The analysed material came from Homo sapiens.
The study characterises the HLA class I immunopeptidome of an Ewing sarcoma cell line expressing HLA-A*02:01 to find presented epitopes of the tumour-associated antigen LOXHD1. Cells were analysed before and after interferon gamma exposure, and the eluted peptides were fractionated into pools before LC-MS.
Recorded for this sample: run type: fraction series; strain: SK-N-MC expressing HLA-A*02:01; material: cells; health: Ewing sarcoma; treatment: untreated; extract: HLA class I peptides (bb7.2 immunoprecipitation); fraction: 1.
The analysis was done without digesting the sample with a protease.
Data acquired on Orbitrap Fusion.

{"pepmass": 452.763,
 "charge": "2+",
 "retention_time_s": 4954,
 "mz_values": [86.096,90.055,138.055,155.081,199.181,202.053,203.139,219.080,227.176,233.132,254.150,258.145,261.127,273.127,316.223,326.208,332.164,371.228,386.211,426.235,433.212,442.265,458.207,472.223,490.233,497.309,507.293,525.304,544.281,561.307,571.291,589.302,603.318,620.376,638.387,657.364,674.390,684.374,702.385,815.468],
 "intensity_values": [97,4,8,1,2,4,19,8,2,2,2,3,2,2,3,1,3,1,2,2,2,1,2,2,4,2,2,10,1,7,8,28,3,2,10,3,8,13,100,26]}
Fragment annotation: 90.055 = y1 +A, 203.139 = y2 +L, 316.223 = y3 +L, 219.080 = b2 +AM(ox), 332.164 = b3 +L, 433.212 = b4 +T, 490.233 = b5 +G, 589.302 = b6 +V, 702.385 = b7 +L, 815.468 = b8 +L, 155.081 = b2-CH4SO, 426.235 = b5-CH4SO, 472.223 = b5-H2O, 525.304 = b6-CH4SO, 571.291 = b6-H2O, 638.387 = b7-CH4SO, 684.374 = b7-H2O, 561.307 = a6, 674.390 = a7, 199.181 = int. LL-CO, 227.176 = int. LL, 233.132 = int. M(ox)L-CO, 258.145 = int. TGV, 261.127 = int. M(ox)L, 371.228 = int. LTGV, 86.096 = L/I immonium
Proposed sequence: AM(ox)LTGVLLA, probability 99%
Mods: oxidation on M2 | Formula: C40H73N9O12S | Calculated mass: 903.5099 Da | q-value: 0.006 | Protein match: eIF5-mimic protein 2 (BZW1, Q7L1Q6)